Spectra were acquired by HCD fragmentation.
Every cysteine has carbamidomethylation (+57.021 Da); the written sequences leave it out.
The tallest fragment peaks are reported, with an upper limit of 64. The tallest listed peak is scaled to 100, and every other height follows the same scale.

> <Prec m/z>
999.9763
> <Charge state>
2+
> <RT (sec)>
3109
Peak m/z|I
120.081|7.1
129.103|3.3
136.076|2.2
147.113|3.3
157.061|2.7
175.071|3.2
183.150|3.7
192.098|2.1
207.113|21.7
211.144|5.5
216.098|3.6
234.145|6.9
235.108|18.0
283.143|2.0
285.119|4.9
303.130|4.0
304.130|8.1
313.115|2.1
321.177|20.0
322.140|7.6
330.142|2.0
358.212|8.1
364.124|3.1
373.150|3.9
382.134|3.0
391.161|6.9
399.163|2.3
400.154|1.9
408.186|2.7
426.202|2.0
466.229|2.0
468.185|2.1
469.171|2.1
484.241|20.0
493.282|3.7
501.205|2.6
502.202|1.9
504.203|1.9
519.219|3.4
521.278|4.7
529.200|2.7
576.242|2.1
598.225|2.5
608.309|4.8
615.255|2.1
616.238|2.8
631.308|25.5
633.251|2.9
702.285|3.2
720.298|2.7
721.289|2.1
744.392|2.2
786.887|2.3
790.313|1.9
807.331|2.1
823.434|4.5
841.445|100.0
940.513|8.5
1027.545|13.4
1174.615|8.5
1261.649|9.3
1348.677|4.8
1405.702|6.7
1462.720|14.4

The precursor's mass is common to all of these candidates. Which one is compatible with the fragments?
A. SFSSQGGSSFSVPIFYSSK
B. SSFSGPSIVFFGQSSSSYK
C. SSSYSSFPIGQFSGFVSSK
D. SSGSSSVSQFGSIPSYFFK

Best fit: A

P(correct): 99%
Matched peaks: imm(F) at 120.081, y1-H2O at 129.103, imm(Y) at 136.076, y1 at 147.113, internal-SS-H2O at 157.061, internal-SS at 175.071, internal-PI-CO at 183.150, a2 at 207.113, internal-PI at 211.144, internal-SQ at 216.098, y2 at 234.145, b2 at 235.108, internal-SSQ-H2O at 285.119, internal-SSQ at 303.130, b3-H2O at 304.130, y3 at 321.177, b3 at 322.140, internal-SQGG at 330.142, internal-PIF at 358.212, b4-H2O at 391.161, y4-H2O at 466.229, y4 at 484.241, b5-H2O at 519.219, internal-PIFY at 521.278, b6-H2O at 576.242, internal-PIFYS at 608.309, y5 at 631.308, b8-H2O at 720.298, y6 at 744.392, y15-H2O(2+) at 786.887, b9-H2O at 807.331, y7-H2O at 823.434, y7 at 841.445, y8 at 940.513, y9 at 1027.545, y10 at 1174.615, y11 at 1261.649, y12 at 1348.677, y13 at 1405.702, y14 at 1462.720